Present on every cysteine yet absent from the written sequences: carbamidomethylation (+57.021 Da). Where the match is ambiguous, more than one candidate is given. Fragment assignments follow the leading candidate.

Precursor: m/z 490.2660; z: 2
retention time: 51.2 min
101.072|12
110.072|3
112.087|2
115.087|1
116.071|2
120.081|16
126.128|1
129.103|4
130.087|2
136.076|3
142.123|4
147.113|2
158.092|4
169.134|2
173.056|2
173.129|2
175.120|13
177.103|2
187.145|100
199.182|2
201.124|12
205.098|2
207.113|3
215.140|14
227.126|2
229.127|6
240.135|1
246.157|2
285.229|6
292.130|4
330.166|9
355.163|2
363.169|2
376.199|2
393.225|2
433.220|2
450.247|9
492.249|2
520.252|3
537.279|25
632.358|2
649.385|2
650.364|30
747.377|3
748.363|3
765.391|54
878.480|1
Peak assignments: y1 +R (175.120), y2 +A (246.157), y3 +F (393.225), y4 +G (450.247), y5 +S (537.279), y6 +L (650.364), y7 +D (765.391), y8 +L (878.480), b2 +TL (215.140), b3 +D (330.166), y1-NH3 (158.092), y3-NH3 (376.199), y4-NH3 (433.220), y5-NH3 (520.252), y6-H2O (632.358), y7-H2O (747.377), y7-NH3 (748.363), a2 (187.145), int(LS-CO) (173.129), int(GF-CO) (177.103), int(LS) (201.124), int(GF) (205.098), int(SGF) (292.130), int(SGFA) (363.169), imm. R-NH3 (112.087), imm. F (120.081)
Potential peptides: {"TLDLSGFAR": "99%"}
Modifications: none; Molecular formula: C43H70N12O14; Calculated monoisotopic mass: 978.5134 Da; Error: +4.1 ppm; Share of listed intensity explained: 83%; Source protein: D-alanine--D-alanine ligase (ddl, A0A0B7GXS3); Observed mass: 978.517 Da

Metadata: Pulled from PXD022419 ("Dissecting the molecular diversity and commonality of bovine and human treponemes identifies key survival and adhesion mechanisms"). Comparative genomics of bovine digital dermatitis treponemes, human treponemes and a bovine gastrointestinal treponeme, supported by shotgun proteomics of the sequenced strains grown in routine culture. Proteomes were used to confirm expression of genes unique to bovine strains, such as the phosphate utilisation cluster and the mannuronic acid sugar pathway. Experimental condition: material: cell pellet. The protease here was trypsin. MS/MS acquired on Q Exactive.